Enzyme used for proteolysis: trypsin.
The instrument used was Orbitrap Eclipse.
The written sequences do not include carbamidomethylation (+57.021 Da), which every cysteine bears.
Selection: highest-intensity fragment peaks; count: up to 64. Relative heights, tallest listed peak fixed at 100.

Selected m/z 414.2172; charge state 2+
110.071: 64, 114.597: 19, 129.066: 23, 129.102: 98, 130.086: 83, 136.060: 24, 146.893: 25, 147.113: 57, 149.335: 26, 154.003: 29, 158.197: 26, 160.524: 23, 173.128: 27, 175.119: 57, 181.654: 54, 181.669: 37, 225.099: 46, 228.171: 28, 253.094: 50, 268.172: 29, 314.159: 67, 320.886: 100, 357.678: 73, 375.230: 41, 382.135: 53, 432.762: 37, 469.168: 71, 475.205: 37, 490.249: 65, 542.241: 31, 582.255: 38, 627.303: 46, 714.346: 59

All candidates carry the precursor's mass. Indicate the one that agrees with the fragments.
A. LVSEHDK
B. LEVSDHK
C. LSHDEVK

C. Matched b and y ions stand at 3 for A, 3 for B and 8 for C.

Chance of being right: 99%
Fragment matches:
y_1 147.113
y_3 375.230
y_4 490.249
y_5 627.303
y_5++ 314.159
y_6 714.346
y_6++ 357.678
b_5 582.255
y_1-H2O 129.102
y_1-NH3 130.086
y_2-H2O 228.171
a_2 173.128
internal-SH 225.099
internal-HD 253.094
internal-HDE 382.135
internal-SHDE 469.168
imm. H 110.071